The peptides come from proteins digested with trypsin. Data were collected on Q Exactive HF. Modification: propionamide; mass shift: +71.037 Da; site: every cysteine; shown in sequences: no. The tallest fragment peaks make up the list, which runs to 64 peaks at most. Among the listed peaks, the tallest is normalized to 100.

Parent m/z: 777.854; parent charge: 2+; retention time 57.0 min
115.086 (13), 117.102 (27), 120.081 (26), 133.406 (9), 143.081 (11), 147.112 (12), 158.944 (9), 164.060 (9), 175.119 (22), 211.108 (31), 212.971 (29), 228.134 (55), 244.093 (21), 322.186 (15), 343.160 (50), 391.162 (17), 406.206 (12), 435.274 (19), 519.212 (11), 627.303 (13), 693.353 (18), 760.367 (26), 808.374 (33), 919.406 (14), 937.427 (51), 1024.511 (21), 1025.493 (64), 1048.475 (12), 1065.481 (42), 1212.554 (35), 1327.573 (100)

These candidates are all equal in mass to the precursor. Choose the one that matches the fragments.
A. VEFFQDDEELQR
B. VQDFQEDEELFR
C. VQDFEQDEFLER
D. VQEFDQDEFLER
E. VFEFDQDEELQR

Answer: B

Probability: 0.99
Annotation: 120.08 immonium F | 175.12 y1 | 211.11 b2-NH3 | 228.13 b2 | 244.09 internal QD | 322.19 y2 | 343.16 b3 | 391.16 internal QDF | 435.27 y3 | 693.35 y5 | 808.37 y6 | 919.41 y7-H2O | 937.43 y7 | 1065.48 y8 | 1212.55 y9 | 1327.57 y10